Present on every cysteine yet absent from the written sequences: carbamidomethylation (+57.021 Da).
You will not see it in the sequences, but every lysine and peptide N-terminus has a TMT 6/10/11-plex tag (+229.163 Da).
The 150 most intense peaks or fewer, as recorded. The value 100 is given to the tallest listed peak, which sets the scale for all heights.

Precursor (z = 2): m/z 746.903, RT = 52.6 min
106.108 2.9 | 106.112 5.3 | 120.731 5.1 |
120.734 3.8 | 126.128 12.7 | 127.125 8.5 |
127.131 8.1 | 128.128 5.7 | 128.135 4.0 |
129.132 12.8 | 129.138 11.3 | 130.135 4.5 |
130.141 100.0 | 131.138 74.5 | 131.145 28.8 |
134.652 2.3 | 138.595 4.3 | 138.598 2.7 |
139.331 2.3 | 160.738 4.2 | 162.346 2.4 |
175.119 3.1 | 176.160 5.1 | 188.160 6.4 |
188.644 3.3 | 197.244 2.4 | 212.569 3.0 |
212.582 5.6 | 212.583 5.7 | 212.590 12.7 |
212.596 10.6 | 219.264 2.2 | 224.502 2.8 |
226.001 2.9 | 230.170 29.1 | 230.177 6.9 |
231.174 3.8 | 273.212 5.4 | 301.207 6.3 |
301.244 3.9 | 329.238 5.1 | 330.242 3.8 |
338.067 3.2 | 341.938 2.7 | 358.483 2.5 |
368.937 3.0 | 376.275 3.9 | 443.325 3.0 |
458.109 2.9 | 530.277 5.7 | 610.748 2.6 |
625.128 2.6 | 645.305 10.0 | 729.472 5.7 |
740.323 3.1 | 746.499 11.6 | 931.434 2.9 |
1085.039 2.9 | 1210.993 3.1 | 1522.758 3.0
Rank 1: ANDDQSAVSK (confidence 0.99)
Modifications: only the fixed ones; Chemical formula: C56[13C]8H107N15[15N]2O23; Explained intensity: 66%; Bonds covered: 5 of 9; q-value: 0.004; Protein match: Kismet, isoform C (kis, B7Z002); Position in protein: 1805-1814; Measured neutral mass: 1491.791 Da; Order taken from the database: N2-D3, Q5-A7, V8-S9
Marked peaks: 126.128: reporter ion, 127.125: reporter ion, 127.131: reporter ion, 128.128: reporter ion, 128.135: reporter ion, 129.132: reporter ion, 129.138: reporter ion, 130.135: reporter ion, 130.141: reporter ion, 131.138: reporter ion, 131.145: reporter ion, 230.170: intact tag, 231.174: intact tag M+1, 273.212: a1, 301.207: b1, 376.275: y1, 530.277: b3, 645.305: b4, 931.434: b7

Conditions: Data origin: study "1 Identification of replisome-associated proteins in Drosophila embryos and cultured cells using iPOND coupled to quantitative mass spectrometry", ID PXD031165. Sample source (organism): Drosophila melanogaster. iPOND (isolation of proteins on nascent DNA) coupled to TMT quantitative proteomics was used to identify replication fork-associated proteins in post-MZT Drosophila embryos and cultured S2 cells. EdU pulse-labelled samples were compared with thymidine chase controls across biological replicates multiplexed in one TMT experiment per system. Experimental condition: material: whole embryos; time: 3-5 h after egg laying (post-MZT); extract: iPOND streptavidin pull-down of EdU-labelled nascent chromatin; multiplexed conditions: EdU pulse and thymidine chase replicates. The protein sample was treated with trypsin for digestion. Peptide fragmentation: HCD.